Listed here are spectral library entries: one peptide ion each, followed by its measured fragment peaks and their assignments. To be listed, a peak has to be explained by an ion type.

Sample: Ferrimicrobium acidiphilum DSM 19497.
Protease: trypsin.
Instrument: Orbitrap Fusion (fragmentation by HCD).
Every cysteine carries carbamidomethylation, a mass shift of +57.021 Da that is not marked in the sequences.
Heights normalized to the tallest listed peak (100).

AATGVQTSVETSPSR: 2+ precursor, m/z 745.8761
x 359.2047, rel 24, annotation y3 / x 676.3280, rel 39, annotation y6
x 775.3941, rel 27, annotation y7 / x 963.4742, rel 86, annotation y9
x 1091.5361, rel 100, annotation y10 / x 1247.6257, rel 33, annotation y12
Certainty: 99%